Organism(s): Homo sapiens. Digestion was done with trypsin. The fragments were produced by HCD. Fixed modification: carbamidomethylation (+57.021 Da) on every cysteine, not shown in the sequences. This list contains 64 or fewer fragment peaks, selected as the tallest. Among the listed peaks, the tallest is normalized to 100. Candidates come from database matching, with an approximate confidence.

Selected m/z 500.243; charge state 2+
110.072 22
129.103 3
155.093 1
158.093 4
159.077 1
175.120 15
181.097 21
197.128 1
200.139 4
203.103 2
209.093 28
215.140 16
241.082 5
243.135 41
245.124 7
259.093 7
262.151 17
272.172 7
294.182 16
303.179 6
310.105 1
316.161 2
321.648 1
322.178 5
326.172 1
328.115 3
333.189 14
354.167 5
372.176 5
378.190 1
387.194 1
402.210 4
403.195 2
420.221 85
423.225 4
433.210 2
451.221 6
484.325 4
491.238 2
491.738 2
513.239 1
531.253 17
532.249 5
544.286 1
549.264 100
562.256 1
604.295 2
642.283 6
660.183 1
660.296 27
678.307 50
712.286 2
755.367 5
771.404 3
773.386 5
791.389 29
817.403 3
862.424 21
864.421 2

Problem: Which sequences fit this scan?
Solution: [Gln->pyro-Glu]-QPLEESASR (prob. 0.99)

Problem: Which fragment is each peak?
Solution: 158.093: y(1)-NH3, 159.077: int. SA, 175.120: y(1), 181.097: a(2), 209.093: b(2), 215.140: int. LE-CO, 241.082: int. EE-H2O, 243.135: int. LE, 245.124: y(2)-NH3, 259.093: int. EE, 262.151: y(2), 294.182: a(3), 316.161: y(3)-NH3, 322.178: b(3), 333.189: y(3), 354.167: int. LEE-H2O, 372.176: int. LEE, 387.194: y(7)-H2O++, 402.210: y(4)-H2O, 403.195: y(4)-NH3, 420.221: y(4), 423.225: a(4), 433.210: b(4)-H2O, 451.221: b(4), 491.238: p-H2O++, 491.738: p-H2O++ iso1, 531.253: y(5)-H2O, 549.264: y(5), 562.256: b(5)-H2O, 660.296: y(6)-H2O, 678.307: y(6), 773.386: y(7)-H2O, 791.389: y(7)

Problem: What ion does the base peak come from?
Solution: The ion at m/z 549.264 is y(5), corresponding to the last 5 residues (ESASR), charge 1+.

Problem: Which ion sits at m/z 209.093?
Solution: The annotation at m/z 209.093 is b(2), which stands for the first 2 residues (QP), charge 1+.

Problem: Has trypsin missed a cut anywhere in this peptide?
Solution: None were missed.

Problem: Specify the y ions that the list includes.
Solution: y1, y2, y3, y4, y5, y6 and y7.